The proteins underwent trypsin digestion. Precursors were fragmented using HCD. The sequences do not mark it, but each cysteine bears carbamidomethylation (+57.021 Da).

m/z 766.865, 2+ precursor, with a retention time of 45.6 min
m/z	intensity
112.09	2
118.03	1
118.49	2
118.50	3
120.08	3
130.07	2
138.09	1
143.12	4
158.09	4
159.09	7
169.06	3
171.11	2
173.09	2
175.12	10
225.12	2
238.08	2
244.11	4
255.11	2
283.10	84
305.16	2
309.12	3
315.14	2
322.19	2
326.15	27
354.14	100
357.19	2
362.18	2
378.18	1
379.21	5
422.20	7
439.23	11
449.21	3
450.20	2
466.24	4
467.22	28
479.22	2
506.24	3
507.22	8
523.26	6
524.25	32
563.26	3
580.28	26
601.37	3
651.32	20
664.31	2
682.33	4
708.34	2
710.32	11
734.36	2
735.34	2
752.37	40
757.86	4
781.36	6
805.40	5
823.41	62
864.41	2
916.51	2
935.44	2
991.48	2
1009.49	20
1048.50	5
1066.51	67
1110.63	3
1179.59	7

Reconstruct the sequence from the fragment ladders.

At charge 2+, a precursor m/z of 766.865 gives a neutral mass of 1531.715 Da.

y ladder from the C-terminus, baseline water + proton = 19.018:
y1 175.12: +156.10 = R
y2 322.19: +147.07 = F
y3 379.21: +57.02 = G
y4 466.24: +87.03 = S
y5 523.26: +57.02 = G
y6 580.28: +57.02 = G
y7 651.32: +71.04 = A
y8 752.37: +101.05 = T
y9 823.41: +71.04 = A
y10 1009.49: +186.08 = W
y11 1066.51: +57.02 = G
y12 1179.59: +113.08 = L/I
Going from the last y ion to the whole peptide (MH+): 353.13 = unidentified residues

Series: b; read from: N-terminus; start: a proton (1.007):
b ion 169.06: +168.05 = unidentified residues
b ion 283.10: +114.04 = N
b ion 354.14: +71.04 = A
b ion 467.22: +113.08 = L/I
b ion 524.25: +57.03 = G
b ion 710.32: +186.07 = W
b ion 781.36: +71.04 = A

What the steps support is (168.05 Da)NALGWATAGGSGFR; they leave the rest open. L stands for leucine or isoleucine, which have the same mass.

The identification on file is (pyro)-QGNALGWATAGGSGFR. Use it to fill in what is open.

168.05 = (pyro)-QG (calculated 168.053)
Total: 1531.717 Da calculated, 1531.715 Da from the precursor.

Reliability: 99%
Labelled peaks: imm. R-NH3 = 112.09, imm. F = 120.08, int. LG-CO = 143.12, y1-NH3 = 158.09, imm. W = 159.09, b2 = 169.06, int. LG = 171.11, int. AT = 173.09, y1 = 175.12, int. GW = 244.11, a3 = 255.11, b3 = 283.10, y2-NH3 = 305.16, int. GWA = 315.14, y2 = 322.19, a4 = 326.15, b4 = 354.14, int. LGW = 357.19, y3-NH3 = 362.18, y3 = 379.21, a5 = 439.23, b5-H2O = 449.21, b5-NH3 = 450.20, y4 = 466.24, b5 = 467.22, b6-H2O = 506.24, b6-NH3 = 507.22, y5 = 523.26, b6 = 524.25, y6-NH3 = 563.26, y6 = 580.28, y7 = 651.32, a7 = 682.33, b7 = 710.32, y8-H2O = 734.36, y8-NH3 = 735.34, y8 = 752.37, parent-H2O 2+ = 757.86, b8 = 781.36, y9-H2O = 805.40, y9 = 823.41, b9-H2O = 864.41, b10-H2O = 935.44, y10-H2O = 991.48, y10 = 1009.49, y11-H2O = 1048.50, y11 = 1066.51, y12 = 1179.59